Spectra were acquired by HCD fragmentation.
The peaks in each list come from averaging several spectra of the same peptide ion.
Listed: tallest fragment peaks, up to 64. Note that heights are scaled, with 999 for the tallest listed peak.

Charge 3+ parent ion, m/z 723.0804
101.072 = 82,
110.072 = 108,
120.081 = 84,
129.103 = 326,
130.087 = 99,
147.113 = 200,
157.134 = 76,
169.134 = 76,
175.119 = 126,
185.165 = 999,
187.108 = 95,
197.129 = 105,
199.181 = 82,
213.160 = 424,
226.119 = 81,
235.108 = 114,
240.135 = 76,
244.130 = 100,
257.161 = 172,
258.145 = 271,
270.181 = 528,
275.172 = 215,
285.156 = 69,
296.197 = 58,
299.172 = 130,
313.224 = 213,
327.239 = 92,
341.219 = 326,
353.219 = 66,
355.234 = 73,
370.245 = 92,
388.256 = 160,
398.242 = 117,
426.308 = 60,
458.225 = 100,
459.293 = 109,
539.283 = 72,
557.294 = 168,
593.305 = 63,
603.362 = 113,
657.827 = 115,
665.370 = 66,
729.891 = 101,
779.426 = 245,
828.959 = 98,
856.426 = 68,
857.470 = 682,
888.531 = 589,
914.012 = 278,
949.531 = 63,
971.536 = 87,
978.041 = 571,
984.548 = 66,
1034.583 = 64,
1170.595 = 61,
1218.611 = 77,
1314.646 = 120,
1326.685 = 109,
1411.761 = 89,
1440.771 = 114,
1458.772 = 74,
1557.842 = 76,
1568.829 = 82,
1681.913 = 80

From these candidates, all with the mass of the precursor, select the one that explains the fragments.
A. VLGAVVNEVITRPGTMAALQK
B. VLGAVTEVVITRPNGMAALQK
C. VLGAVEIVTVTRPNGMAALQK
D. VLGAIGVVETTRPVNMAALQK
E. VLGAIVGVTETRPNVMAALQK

Choose D, VLGAIGVVETTRPVNMAALQK.

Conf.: almost certain, 99%
Ions assigned: 101.072 -> imm Q, 129.103 -> y1-H2O, 130.087 -> y1-NH3, 147.113 -> y1, 169.134 -> int(PV-CO), 185.165 -> a2, 197.129 -> int(PV), 213.160 -> b2, 257.161 -> y2-H2O, 258.145 -> y2-NH3, 270.181 -> b3, 275.172 -> y2, 299.172 -> int(GAIG), 313.224 -> a4, 341.219 -> b4, 355.234 -> int(LGAI), 370.245 -> y3-H2O, 388.256 -> y3, 459.293 -> y4, 665.370 -> y12 2+, 729.891 -> y13 2+, 779.426 -> y14 2+, 828.959 -> y15 2+, 857.470 -> y16 2+, 914.012 -> y17 2+, 949.531 -> y18 2+, 971.536 -> y9, 978.041 -> y19 2+, 1034.583 -> y20 2+, 1440.771 -> y13-H2O, 1458.772 -> y13, 1557.842 -> y14